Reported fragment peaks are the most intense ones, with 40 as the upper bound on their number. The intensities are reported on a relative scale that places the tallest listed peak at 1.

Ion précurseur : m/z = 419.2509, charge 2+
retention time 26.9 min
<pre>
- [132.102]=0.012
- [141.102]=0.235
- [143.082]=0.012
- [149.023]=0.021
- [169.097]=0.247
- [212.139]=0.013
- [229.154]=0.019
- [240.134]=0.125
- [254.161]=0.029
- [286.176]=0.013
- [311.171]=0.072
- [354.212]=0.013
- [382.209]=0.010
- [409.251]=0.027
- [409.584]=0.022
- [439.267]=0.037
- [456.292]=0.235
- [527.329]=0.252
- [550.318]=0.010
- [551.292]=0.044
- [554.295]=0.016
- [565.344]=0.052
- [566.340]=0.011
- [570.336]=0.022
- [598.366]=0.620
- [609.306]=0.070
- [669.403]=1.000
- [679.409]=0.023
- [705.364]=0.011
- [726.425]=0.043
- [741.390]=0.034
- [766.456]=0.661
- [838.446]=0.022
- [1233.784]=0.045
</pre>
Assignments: 132.10: y1 +L; 456.29: y4 +PRA; 527.33: y5 +A; 598.37: y6 +A; 669.40: y7 +A; 766.46: y8 +P; 169.10: b2 +AP; 240.13: b3 +A; 311.17: b4 +A; 382.21: b5 +A; 439.27: y4-17; 141.10: a2; 212.14: a3; 354.21: a5; 143.08: internal AA; 254.16: internal PR
Shortlist:
1. APAAAPRAL (prob. 0.99)
Modified residues: none | Chemical formula: C37H64N12O10 | Error: +0.5 ppm | Explained intensity: 88% | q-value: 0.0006 | Taxon: Homo sapiens | Residues whose order the peaks leave open: P6-A8

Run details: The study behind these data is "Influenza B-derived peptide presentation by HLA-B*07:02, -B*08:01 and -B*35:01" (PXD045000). Sample origin: Homo sapiens. Conditions of this sample: strain: C1R.B*07:02; material: B-lymphoblastoid cells; genotype: transfected with HLA-B*07:02; treatment: uninfected; extract: HLA class I peptides immunopurified with W6/32 antibody; fraction: pool 8. These are peptides measured without any protease digest. Spectra were acquired on Q Exactive.